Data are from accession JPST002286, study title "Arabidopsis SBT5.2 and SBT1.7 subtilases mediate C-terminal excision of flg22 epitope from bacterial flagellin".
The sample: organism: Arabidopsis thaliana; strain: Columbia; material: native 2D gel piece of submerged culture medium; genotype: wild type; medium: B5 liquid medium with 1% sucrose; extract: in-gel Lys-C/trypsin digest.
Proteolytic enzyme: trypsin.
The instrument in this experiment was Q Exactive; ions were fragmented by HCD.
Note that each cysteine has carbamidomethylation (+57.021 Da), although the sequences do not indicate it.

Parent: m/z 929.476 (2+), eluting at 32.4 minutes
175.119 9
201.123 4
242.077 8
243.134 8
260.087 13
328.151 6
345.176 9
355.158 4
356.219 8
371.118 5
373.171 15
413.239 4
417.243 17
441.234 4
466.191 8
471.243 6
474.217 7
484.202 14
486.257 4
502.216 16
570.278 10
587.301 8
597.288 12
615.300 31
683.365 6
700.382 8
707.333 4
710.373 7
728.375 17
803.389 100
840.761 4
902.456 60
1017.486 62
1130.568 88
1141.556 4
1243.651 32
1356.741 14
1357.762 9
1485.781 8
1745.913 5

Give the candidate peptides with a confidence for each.
GSDIELILDVPSSDLER
Confidence in the match: 0.99

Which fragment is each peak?
- 803.389: y7
- 1130.568: y10
- 1017.486: y9
- 902.456: y8
- 1243.651: y11
- 615.300: b6
- 417.243: y3
- 728.375: b7
- 502.216: b5
- 373.171: b4
- 1356.741: y12
- 484.202: b5-H2O
- 260.087: b3
- 597.288: b6-H2O
- 175.119: y1
- 345.176: a4
- 587.301: a6
- 243.134: IE internal
- 242.077: b3-H2O
- 1485.781: y13
- 356.219: IEL internal
- 700.382: a7
- 474.217: a5
- 710.373: b7-H2O
- 471.243: DIEL internal
- 355.158: b4-H2O

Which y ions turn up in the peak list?
y1, y3, y7, y8, y9, y10, y11, y12 and y13.

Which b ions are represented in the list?
b3, b4, b5, b6 and b7.